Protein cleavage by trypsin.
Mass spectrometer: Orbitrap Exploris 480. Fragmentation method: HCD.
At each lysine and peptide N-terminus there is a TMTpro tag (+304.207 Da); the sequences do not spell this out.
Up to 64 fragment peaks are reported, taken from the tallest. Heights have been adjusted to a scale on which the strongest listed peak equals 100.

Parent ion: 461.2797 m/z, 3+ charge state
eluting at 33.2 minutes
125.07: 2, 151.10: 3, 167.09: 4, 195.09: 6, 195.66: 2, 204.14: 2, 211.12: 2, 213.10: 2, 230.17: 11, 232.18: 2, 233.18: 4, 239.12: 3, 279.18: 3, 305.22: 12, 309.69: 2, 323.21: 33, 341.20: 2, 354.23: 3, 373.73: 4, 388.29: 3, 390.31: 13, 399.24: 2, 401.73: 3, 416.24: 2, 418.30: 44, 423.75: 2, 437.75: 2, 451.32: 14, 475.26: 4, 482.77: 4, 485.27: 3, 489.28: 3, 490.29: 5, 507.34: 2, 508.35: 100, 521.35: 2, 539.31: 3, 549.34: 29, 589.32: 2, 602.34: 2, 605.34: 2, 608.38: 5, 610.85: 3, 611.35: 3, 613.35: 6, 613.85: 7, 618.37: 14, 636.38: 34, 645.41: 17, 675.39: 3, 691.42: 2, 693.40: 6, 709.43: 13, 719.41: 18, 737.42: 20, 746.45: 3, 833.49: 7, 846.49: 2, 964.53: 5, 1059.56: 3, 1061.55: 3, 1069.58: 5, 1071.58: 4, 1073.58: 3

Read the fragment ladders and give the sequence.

The precursor's neutral mass is 1380.817 Da, given m/z 461.2797 and charge 3+.

Here is the y series, read from the C-terminus and starting from water plus a proton (19.018):
y1 451.32: +432.30 = K(+304.21)
y2 508.35: +57.03 = G
y3 645.41: +137.06 = H
y4 746.45: +101.04 = T
y5 833.49: +87.04 = S
y6 964.53: +131.04 = M
Going from the last y ion to the whole peptide (MH+): 417.29 = L/I with the terminal +304.21

For the b series, read from the N-terminus and start from a proton (1.007):
b1 418.30: +417.29 = L/I with the terminal +304.21
b2 549.34: +131.04 = M
b3 636.38: +87.04 = S
b4 737.42: +101.04 = T
Delta (MH+ - H2O - last b): 626.39 = a gap that this step does not resolve

The sequence assigned to this spectrum is IMSTHGK, and its computed mass is 1380.804 Da. Note that the steps do not separate L from I.

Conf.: 0.99
Peak assignments:
508.35: y2
418.30: b1
636.38: b3
323.21: y3++
549.34: b2
737.42: b4
719.41: b4-H2O
645.41: y3
451.32: y1
618.37: b3-H2O
390.31: a1
709.43: a4
305.22: cleaved tag
833.49: y5
195.09: internal HG
608.38: a3
964.53: y6
482.77: y6++
167.09: internal HG-CO
373.73: y4++
239.12: internal TH
746.45: y4
521.35: a2
437.75: b5++
211.12: internal TH-CO
691.42: prec++